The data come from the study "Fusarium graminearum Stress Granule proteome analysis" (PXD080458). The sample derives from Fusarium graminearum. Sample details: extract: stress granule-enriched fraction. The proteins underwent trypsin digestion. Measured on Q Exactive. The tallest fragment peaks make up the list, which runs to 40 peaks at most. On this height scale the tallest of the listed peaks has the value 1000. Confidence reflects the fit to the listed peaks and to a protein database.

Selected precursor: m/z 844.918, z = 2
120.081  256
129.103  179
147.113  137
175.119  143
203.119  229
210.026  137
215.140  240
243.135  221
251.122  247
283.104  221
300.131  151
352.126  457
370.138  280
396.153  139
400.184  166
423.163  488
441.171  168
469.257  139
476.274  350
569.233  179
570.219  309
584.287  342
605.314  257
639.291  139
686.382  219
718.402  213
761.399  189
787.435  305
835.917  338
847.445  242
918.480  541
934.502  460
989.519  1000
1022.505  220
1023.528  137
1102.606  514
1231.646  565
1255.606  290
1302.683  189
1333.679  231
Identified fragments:
ion	m/z
y_1	147.113
y_4	476.274
y_5	605.314
y_6	718.402
y_7	847.445
y_8	918.480
y_9	989.519
y_10	1102.606
y_11	1231.646
y_12	1302.683
b_3	300.131
y_1-H2O	129.103
b_3-NH3	283.104
b_4-NH3	370.138
b_5-NH3	441.171
b_6-H2O	569.233
b_6-NH3	570.219
p-H2O 2+	835.917
internal EI-CO	215.140
internal EI	243.135
Ranking:
  QGNSAEIAAEIESLEK	99%
Theoretical neutral mass: 1687.8265 Da; Backbone bonds with an ion: 11 of 15; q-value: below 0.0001; Protein match: NADH:ubiquinone reductase (non-electrogenic) (FUG_LOCUS133109, A0A2H3GJY6); Location: 477-492; Protein's organism: Gibberella zeae; Residues the ladder does not order: Q1-N3, S13-E15